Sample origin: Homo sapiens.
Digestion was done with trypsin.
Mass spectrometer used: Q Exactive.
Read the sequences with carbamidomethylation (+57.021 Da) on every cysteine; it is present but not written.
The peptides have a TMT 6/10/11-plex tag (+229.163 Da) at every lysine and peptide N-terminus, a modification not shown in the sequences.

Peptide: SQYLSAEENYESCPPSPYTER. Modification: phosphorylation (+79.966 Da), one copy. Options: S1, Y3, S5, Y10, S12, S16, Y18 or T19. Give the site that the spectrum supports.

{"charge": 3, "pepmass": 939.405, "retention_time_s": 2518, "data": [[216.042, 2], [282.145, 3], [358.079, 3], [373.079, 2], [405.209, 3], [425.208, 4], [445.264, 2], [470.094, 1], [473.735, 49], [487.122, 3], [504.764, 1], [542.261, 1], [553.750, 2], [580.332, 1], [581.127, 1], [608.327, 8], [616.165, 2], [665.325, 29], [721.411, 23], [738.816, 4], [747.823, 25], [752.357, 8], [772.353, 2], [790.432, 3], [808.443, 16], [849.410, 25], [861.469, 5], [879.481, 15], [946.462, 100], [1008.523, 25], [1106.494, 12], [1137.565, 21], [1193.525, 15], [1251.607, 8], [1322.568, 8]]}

Y10 accounts for y10 at 1193.525 and y11 at 1322.568, which S12 cannot do. Judged by b5 at 808.443, b7 at 1008.523 and b8 at 1137.565, the fit is to Y10 and not to S5. Y10 accounts for y8++ at 473.735, y7 at 849.410 and y8 at 946.462, which S16 cannot do. site: Y10 | peptide: SQYLSAEENY[+79.9663]ESCPPSPYTER.

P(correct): 0.99
Marked peaks: y3 +TER (405.209); y5 +PY (665.325); y6 +S (752.357); y7 +P (849.410); y7++ (425.208); y8 +P (946.462); y8++ (473.735); y9 +C (1106.494); y9++ (553.750); y10 +S (1193.525); y11 +E (1322.568); b2 +SQ (445.264); b3 +Y (608.327); b4 +L (721.411); b5 +S (808.443); b6 +A (879.481); b7 +E (1008.523); b8 +E (1137.565); b9 +N (1251.607); b5-H2O (790.432); b6-H2O (861.469); a3 (580.332); int. PPS (282.145); int. NY[+79.9663] (358.079); int. Y[+79.9663]E (373.079); int. ENY[+79.9663] (487.122); int. PPSPY (542.261); int. EENY[+79.9663] (616.165); immonium Y(ph) (216.042)